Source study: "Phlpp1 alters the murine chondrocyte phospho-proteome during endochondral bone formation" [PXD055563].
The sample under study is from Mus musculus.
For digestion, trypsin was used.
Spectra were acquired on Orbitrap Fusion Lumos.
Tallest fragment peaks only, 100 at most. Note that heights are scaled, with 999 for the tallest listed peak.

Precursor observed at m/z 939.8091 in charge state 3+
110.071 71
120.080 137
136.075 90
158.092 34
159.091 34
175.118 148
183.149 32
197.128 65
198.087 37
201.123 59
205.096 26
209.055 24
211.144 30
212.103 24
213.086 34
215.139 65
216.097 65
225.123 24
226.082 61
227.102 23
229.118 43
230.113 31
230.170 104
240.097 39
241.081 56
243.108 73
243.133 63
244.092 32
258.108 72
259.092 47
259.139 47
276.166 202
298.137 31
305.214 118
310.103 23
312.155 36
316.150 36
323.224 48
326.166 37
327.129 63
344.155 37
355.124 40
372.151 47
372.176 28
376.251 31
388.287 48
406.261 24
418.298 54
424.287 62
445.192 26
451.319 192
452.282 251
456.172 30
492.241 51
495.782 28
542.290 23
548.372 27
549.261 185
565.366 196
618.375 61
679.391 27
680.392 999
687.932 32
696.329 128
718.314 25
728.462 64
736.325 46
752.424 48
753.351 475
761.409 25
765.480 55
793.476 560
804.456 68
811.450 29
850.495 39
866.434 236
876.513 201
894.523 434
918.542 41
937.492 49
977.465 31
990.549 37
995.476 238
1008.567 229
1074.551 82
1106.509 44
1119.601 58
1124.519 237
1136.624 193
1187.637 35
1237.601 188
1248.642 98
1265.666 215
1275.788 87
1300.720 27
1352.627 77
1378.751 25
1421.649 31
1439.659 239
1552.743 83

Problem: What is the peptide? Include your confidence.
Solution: [TMTpro]-FIDITNQEISDLEEIGFGSETR [very high, 99%]

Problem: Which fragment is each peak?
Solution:
120.080  F immonium
158.092  y1-NH3
175.118  y1
197.128  int(IT-H2O)
198.087  int(TN-H2O)
201.123  int(IS)
205.096  int(GF)
215.139  int(IT)
216.097  int(TN)
225.123  int(EI-H2O)
229.118  int(ID)
230.113  int(QE-CO)
240.097  int(QE-H2O)
241.081  int(EE-H2O)
243.108  int(NQ)
243.133  int(EI)
258.108  int(QE)
259.092  int(EE)
259.139  y2-NH3
276.166  y2
298.137  int(ISD-H2O)
305.214  intact tag
316.150  int(ISD)
344.155  int(TNQ)
372.151  int(NQE)
372.176  int(LEE)
424.287  a1
445.192  int(EISD)
452.282  b1
492.241  y4
549.261  y5
565.366  b2
680.392  b3
696.329  y6
736.325  y7-NH3
753.351  y7
765.480  a4
793.476  b4
866.434  y8
876.513  b5-H2O
894.523  b5
977.465  y9-H2O
990.549  b6-H2O
995.476  y9
1008.567  b6
1106.509  y10-H2O
1119.601  b7-NH3
1124.519  y10
1136.624  b7
1237.601  y11
1248.642  b8-NH3
1265.666  b8
1352.627  y12
1378.751  b9
1421.649  y13-H2O
1439.659  y13
1552.743  y14

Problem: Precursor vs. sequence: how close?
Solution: Calculation gives m/z 939.8086, hence an error of +0.5 ppm.

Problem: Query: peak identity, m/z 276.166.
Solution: Ion: y2. m/z: 276.166. Corresponds to the last 2 residues (TR), charge 1+.

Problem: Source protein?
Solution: Beta/gamma crystallin domain-containing protein 3 (Crybg3, Q80W49), residues 620 to 641.

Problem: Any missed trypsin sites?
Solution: None were missed.